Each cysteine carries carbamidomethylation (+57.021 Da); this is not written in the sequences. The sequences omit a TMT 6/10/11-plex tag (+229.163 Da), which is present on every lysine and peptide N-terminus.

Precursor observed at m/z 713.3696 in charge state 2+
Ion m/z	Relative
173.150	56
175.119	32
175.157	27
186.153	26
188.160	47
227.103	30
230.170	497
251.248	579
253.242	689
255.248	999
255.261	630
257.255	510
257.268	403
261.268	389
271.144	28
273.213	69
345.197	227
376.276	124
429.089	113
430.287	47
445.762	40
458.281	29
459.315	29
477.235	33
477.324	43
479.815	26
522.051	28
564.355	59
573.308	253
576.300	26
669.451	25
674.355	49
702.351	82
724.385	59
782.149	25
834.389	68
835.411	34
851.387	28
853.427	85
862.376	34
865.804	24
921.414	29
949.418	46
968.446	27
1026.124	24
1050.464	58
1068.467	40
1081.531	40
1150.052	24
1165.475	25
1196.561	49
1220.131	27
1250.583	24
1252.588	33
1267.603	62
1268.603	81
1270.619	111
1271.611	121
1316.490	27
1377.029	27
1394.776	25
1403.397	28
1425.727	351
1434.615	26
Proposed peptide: DLDECSTK (firm, 99%)
Calculated monoisotopic mass: 1424.7223 Da
Error: +1.7 ppm
Intensity explained: 28%
Backbone bonds with an ion: 7 of 7
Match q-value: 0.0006
Residues the ladder does not order: none
Ions assigned: whole tag = 230.170 | prec = 1425.727 | b3 = 573.308 | b1 = 345.197 | y1 = 376.276 | y5 = 853.427 | b4 = 702.351 | a5 = 834.389 | y4 = 724.385 | y3 = 564.355 | b7 = 1050.464 | a4 = 674.355 | a2 = 430.287 | b6 = 949.418 | y2 = 477.324 | y7 = 1081.531 | b5 = 862.376 | y5-H2O = 835.411 | a6 = 921.414 | b2 = 458.281 | y2-H2O = 459.315

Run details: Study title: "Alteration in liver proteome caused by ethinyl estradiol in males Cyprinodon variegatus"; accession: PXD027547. The origin of the sample is Cyprinodon variegatus. The study asks how the synthetic estrogen ethinyl estradiol changes the liver proteome of adult male sheepshead minnow. Fish were exposed to 100 ng/L ethinyl estradiol or a DMSO solvent control for 7 days. Five pools per treatment, each of three fish, were labelled in one TMT10-plex set and split into 8 fractions. Recorded for this sample: run type: fraction series; material: liver; sex: male; TMT mix: 5 ethinyl estradiol 100 ng/L pools and 5 solvent control (DMSO) pools; time: 7 days exposure. Digested with trypsin. The data come from LTQ Orbitrap Elite.